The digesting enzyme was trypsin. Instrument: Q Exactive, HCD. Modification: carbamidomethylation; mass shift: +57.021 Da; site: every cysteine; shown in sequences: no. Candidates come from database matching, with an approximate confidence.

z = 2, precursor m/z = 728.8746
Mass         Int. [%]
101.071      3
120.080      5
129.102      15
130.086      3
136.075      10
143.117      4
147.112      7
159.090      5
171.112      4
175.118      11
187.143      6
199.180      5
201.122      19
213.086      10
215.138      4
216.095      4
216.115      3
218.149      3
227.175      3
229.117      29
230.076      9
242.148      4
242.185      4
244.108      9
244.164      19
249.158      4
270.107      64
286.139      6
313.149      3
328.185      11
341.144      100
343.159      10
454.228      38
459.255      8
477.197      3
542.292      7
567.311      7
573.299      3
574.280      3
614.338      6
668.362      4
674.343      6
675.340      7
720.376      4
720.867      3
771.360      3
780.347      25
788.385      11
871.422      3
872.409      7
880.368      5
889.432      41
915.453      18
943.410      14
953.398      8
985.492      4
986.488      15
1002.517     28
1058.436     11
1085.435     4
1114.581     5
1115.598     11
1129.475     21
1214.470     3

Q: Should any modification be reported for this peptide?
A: Modifications to report: none.

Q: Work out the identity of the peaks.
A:
ion	m/z
y1 +K	147.112
y2 +A	218.149
y8	915.453
y9 +A	986.488
y10 +K	1114.581
y11²⁺ +L	614.338
b2 +ND	230.076
b3 +L	343.159
b5 +KA	542.292
y1-H2O	129.102
y1-NH3	130.086
y2-NH3	201.122
b4-NH3	454.228
int VAA	242.148
int DVA	286.139
immonium W	159.090

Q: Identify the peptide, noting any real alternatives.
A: NDLKAPWEDVAAK [very strong]

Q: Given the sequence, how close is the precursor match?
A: That is an error of -0.8 ppm, since the calculated m/z is 728.8752.

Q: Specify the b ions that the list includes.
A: b2, b3 and b5.

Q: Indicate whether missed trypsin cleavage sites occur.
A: Missed cleavage count: 1; located after K4.